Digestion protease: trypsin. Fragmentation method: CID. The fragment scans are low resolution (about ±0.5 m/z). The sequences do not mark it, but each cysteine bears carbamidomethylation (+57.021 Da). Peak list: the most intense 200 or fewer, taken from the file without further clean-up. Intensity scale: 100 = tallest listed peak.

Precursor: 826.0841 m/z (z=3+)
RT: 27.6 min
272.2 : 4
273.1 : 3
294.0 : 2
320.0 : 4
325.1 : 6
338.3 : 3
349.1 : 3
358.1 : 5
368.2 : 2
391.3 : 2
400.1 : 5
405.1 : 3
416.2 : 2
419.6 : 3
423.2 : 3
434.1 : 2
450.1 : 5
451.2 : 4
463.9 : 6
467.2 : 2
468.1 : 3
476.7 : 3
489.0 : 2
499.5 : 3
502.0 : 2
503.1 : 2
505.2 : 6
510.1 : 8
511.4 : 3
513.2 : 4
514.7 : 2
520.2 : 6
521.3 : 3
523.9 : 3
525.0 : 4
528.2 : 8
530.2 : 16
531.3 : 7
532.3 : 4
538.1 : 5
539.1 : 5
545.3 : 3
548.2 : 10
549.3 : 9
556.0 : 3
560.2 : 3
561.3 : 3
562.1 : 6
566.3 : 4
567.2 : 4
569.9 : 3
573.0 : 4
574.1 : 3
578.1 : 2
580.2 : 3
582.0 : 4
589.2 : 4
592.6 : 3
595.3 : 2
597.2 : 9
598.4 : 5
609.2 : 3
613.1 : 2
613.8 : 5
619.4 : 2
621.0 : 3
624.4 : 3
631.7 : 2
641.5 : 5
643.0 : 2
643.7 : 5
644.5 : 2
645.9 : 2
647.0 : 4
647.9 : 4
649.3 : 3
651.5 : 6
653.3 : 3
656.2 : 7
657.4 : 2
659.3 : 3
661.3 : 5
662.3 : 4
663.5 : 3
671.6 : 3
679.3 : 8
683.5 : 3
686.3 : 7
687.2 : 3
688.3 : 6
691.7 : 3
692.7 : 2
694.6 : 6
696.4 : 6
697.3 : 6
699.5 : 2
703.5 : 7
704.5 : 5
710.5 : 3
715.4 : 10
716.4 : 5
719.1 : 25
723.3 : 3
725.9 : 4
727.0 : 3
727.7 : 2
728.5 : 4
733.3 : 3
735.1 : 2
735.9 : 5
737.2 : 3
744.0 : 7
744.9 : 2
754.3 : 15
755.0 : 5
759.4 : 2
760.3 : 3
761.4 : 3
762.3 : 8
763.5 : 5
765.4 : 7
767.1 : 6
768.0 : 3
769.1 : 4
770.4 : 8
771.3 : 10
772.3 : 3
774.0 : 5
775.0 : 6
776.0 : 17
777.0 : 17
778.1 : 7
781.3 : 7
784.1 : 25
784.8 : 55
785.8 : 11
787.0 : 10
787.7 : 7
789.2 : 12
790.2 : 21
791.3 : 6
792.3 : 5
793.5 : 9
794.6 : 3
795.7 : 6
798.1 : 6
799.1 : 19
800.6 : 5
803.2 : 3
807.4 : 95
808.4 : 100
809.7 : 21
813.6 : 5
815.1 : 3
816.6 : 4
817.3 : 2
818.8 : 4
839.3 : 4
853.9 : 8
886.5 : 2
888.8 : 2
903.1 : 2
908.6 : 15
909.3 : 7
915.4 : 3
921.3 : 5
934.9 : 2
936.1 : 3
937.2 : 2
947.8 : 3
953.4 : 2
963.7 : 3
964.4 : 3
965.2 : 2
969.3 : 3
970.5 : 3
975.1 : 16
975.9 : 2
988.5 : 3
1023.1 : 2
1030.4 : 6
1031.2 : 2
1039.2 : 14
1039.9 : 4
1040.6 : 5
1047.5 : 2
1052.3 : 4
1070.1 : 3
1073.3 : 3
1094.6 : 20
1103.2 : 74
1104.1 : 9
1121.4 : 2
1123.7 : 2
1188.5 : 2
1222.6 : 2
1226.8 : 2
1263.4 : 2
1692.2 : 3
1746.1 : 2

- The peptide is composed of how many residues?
  25 amino acid residues.

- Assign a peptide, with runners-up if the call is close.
  SLQRPPTSNGAGAGAAAAQNQQQPR, 0.99

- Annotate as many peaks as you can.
  y2+ at 272.2 | y3+ at 400.1 | y4+ at 528.2 | b6+ at 679.3 | b16++ at 719.1 | b17++ at 754.3 | b7-H2O+ at 762.3 | y6+ at 770.4 | b18++ at 790.2 | b19++ at 853.9 | b21++ at 975.1 | b22++ at 1039.2 | y9+ at 1040.6 | b23++ at 1103.2